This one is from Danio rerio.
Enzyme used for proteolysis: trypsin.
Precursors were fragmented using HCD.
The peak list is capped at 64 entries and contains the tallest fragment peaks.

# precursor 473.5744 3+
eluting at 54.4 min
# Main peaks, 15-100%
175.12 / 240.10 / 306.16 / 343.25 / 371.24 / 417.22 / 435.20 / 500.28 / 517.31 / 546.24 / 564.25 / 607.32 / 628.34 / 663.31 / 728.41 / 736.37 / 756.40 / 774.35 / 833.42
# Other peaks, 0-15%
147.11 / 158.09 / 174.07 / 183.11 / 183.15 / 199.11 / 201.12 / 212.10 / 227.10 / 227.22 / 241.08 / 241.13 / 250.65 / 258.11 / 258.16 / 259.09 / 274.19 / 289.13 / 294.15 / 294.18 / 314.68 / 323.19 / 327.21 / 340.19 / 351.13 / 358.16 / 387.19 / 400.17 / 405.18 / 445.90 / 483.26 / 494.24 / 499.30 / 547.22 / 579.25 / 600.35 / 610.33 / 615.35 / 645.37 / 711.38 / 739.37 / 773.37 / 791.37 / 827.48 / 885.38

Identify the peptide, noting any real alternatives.
1. RTLEQQVEEMR | 99%

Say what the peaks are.
564.25: y4 | 500.28: b4 | 663.31: y5 | 371.24: b3 | 628.34: b5 | 306.16: y2 | 756.40: b6 | 175.12: y1 | 435.20: y3 | 240.10: internal EQ-H2O | 774.35: y6-NH3 | 728.41: a6 | 343.25: a3 | 546.24: y4-H2O | 791.37: y6 | 258.16: b2 | 289.13: y2-NH3 | 600.35: a5 | 158.09: y1-NH3 | 314.68: b5++ | 739.37: b6-NH3 | 610.33: b5-H2O | 387.19: y6-H2O++ | 259.09: internal EE | 241.08: internal EE-H2O | 773.37: y6-H2O | 358.16: internal VEE | 258.11: internal EQ | 547.22: y4-NH3 | 241.13: b2-NH3 | 250.65: b4++ | 483.26: b4-NH3

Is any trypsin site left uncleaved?
missed=1; after R1.

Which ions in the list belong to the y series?
y1, y2, y3, y4, y5 and y6.

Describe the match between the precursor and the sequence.
The m/z should be 473.5734 in theory, so the error is +2.1 ppm.